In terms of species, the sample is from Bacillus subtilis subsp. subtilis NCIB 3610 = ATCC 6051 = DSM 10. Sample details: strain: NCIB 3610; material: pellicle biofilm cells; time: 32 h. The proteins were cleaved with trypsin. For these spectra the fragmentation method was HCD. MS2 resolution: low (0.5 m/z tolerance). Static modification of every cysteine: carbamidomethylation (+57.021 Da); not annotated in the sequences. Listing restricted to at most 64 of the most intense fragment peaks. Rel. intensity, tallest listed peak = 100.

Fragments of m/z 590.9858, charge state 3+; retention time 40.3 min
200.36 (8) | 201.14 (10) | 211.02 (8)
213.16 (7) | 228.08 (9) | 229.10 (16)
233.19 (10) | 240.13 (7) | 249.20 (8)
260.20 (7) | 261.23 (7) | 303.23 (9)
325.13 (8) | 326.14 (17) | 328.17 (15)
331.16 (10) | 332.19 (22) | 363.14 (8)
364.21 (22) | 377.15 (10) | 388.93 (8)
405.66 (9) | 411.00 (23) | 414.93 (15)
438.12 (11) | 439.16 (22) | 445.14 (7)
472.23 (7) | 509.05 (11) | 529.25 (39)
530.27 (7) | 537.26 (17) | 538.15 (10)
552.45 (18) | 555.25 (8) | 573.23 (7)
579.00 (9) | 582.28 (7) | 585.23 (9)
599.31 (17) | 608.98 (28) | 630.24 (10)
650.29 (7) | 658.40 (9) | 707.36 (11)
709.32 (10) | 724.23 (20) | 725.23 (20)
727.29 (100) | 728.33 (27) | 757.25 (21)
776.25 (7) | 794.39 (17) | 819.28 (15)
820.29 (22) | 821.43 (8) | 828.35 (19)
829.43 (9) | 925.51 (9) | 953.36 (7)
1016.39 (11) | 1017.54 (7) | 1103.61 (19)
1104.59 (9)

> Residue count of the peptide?
The peptide is 16 residues long.

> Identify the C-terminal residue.
K (lysine).

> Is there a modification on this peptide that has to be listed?
No, there is none to report.

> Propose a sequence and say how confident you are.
{"QVDLVLSGMTPTPERK": "confident"}

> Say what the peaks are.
{"211.02": "b2-17", "228.08": "b2", "303.23": "y2", "325.13": "b3-18", "364.21": "y6^2", "438.12": "b4-18", "439.16": "b4-17 or y12^3", "472.23": "b9^2", "529.25": "y4", "530.27": "y4 M+1", "537.26": "b5-18", "552.45": "y10^2", "555.25": "b5", "585.23": "parent-18^3", "608.98": "y11^2", "630.24": "y5", "650.29": "b6-18", "658.40": "y12^2", "709.32": "y6-18", "727.29": "y6", "728.33": "y6 M+1", "794.39": "b8-18", "828.35": "y7", "829.43": "y7 M+1", "1016.39": "y9", "1017.54": "y9 M+1"}

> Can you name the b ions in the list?
b2, b5 and b9.

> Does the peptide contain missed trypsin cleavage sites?
Uncut after R15; total 1.